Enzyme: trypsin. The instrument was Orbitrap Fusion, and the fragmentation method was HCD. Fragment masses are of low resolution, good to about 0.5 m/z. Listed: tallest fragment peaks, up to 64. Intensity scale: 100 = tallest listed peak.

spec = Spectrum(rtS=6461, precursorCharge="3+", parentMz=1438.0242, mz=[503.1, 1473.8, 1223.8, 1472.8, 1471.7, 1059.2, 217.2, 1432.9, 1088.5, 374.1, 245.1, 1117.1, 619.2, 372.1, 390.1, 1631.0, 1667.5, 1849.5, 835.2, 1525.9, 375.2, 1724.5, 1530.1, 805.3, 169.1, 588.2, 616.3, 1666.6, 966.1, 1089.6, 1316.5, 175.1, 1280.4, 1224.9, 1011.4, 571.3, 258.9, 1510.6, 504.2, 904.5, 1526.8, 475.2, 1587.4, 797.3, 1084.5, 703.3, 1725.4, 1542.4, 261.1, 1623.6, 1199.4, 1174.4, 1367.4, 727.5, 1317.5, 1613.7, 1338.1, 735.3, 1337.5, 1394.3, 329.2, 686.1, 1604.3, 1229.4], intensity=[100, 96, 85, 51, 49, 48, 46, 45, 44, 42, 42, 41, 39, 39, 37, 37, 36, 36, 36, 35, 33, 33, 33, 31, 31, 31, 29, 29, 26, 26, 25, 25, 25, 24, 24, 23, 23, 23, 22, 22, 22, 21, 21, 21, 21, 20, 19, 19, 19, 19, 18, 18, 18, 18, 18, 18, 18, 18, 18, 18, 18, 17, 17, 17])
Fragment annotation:
m/z 175.1: y1
m/z 375.2: y3
m/z 619.2: y5
m/z 805.3: y7
m/z 904.5: y8
m/z 1088.5: y10
m/z 1316.5: y12
m/z 727.5: y13 2+
m/z 966.1: y17 2+
m/z 1059.2: y19 2+
m/z 1223.8: y22 2+
m/z 1280.4: y23 2+
m/z 1337.5: y24 2+
m/z 1530.1: y28 2+
m/z 1587.4: y29 2+
m/z 1631.0: y30 2+
m/z 1666.6: y31 2+
m/z 245.1: b2
m/z 374.1: b3
m/z 503.1: b4
m/z 616.3: b5
m/z 703.3: b6
m/z 1367.4: b12
m/z 217.2: a2
m/z 475.2: a4
m/z 588.2: a5
m/z 504.2: b4 iso1
m/z 1089.6: y10 iso1
m/z 1317.5: y12 iso1
Best match: LMEEISYDASDLSGQNITIDADYVSKHLDALVADEDLSR (prob. 99%)
Modified residues: none | Formula: C184H291N47O70S | Mass error: +3.0 ppm | Share of listed intensity explained: 49% | Bonds covered: 23 of 38 | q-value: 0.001 | Observed mass: 4311.051 Da